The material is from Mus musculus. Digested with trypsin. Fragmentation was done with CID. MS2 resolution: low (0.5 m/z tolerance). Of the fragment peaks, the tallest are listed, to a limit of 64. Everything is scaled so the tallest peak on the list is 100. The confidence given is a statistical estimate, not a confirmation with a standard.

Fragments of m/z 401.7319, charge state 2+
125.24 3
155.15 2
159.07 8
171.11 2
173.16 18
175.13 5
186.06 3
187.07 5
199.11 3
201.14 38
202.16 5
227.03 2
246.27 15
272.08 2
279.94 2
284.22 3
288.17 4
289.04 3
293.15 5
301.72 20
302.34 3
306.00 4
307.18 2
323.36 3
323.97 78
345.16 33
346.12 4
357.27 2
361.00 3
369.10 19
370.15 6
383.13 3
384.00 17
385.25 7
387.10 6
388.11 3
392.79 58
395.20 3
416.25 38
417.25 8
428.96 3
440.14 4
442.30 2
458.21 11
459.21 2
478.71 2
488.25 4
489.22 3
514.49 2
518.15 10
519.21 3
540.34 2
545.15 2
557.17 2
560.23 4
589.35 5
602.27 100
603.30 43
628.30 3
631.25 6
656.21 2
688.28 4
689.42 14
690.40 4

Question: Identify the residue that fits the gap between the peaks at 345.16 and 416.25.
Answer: A difference of 71.09 is observed; it matches alanine (A), residue mass 71.04.

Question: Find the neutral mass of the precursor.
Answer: 801.449 Da, which is the difference m/z − 1.00728 multiplied by 2.

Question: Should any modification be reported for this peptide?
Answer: Negative.

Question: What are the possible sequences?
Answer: {"LSWAVAR": "very strong, 99%"}

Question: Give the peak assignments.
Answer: y1 = 175.13, y2 = 246.27, y3 = 345.16, y4 = 416.25, y5 = 602.27, y5(2+) = 301.72, y6 = 689.42, b2 = 201.14, b3 = 387.10, b4 = 458.21, b6 = 628.30, b3-H2O = 369.10, b4-H2O = 440.14, a2 = 173.16, parent-H2O(2+) = 392.79, imm W = 159.07, b3-H2O M+1 = 370.15, y4 M+1 = 417.25, b4 M+1 = 459.21, y5 M+1 = 603.30, y6 M+1 = 690.40

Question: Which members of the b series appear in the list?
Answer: b2, b3, b4 and b6.

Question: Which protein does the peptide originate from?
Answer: Tenascin XB (Tnxb, A0A5F8MPH8), residues 3686 to 3692; number of other genes with the same peptide: 1.